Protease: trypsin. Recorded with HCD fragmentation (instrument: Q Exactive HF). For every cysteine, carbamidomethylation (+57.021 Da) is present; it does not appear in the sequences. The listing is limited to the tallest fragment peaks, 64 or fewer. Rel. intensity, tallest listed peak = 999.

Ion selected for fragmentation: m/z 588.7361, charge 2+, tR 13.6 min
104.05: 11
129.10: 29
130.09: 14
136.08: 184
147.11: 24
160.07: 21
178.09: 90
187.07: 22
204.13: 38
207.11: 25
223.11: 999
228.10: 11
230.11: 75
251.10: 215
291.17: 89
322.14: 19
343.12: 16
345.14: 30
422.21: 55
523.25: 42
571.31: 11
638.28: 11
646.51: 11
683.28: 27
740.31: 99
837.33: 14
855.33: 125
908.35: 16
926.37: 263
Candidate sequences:
- SYADGCTMSGK 99%
Mods: only the fixed ones; Chemical formula: C46H73N13O19S2; Theoretical neutral mass: 1175.4587 Da; Mass error: -0.9 ppm; Explained intensity: 88%; Bond coverage: 9 of 10
Ions assigned:
104.05: 11 <immonium M>
129.10: 29 <y1-H2O>
130.09: 14 <y1-NH3>
136.08: 184 <immonium Y>
147.11: 24 <y1>
160.07: 21 <?>
178.09: 90 <?>
187.07: 22 <int(AD)>
204.13: 38 <y2>
207.11: 25 <?>
223.11: 999 <a2>
228.10: 11 <?>
230.11: 75 <?>
251.10: 215 <b2>
291.17: 89 <y3>
322.14: 19 <b3>
343.12: 16 <?>
345.14: 30 <?>
422.21: 55 <y4>
523.25: 42 <y5>
571.31: 11 <?>
638.28: 11 <?>
646.51: 11 <?>
683.28: 27 <y6>
740.31: 99 <y7>
837.33: 14 <y8-H2O>
855.33: 125 <y8>
908.35: 16 <y9-H2O>
926.37: 263 <y9>